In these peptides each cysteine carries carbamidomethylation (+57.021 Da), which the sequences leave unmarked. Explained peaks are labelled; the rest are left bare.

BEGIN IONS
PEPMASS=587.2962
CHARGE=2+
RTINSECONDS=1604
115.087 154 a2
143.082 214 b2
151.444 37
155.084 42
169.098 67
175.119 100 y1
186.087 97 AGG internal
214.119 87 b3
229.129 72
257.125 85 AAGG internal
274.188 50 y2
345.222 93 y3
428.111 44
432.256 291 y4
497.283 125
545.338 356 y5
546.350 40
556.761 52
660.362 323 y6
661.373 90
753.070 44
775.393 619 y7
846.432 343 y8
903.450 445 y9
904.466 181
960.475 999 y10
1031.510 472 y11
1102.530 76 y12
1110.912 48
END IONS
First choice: AAAGGADDLSAVR
Probability correct: 99%
Modified residues: none | Molecular formula: C47H80N16O19 | Calculated mass: 1172.5786 Da | Bond coverage: 12 of 12 | Species: Rattus norvegicus | Order not fixed by the main ion series: none

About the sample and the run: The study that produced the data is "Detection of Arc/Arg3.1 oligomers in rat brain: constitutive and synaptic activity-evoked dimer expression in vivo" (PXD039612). Organism of origin: Rattus norvegicus. DSG-crosslinked tissue lysates immunoprecipitated (anti-Arc antibody or nanobody), SDS-PAGE, Coomassie-stained bands excised, in-gel trypsin digest; nanoLC C18 with Exploris 480, FAIMS (CV -45/-65 V), DDA. The peptides result from digestion with trypsin. The mass spectrometer used was Orbitrap Exploris 480, with HCD as the fragmentation method.